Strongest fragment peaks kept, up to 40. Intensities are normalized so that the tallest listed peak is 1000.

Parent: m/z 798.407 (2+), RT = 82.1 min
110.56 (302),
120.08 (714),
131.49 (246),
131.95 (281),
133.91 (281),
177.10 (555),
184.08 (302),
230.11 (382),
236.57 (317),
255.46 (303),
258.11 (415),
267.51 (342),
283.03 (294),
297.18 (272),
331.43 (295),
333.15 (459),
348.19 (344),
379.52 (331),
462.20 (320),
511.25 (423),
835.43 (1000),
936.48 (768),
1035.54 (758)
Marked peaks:
y3 +NSK: 348.19
y4 +Y: 511.25
y7 +PNI: 835.43
y8 +T: 936.48
y9 +V: 1035.54
b3 +GFQ: 333.15
b4 +E: 462.20
a2: 177.10
internal QE-CO: 230.11
internal QE: 258.11
immonium F: 120.08
Ranked matches:
1. GFQEVVTPNIYNSK (99%)
Formula: C72H110N18O23
Theoretical neutral mass: 1594.7991 Da
Matched intensity: 63%
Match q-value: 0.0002
Protein match: threonine--tRNA ligase (TARS1, A0A671XAR7)
Protein's organism: Sparus aurata
Precursor neutral mass: 1594.799 Da
Order taken from the database: G1-Q3, P8-I10, N12-K14

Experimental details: The sample analysed here came from Sparus aurata. Protease for the digest: trypsin. For these measurements the instrument was Q Exactive.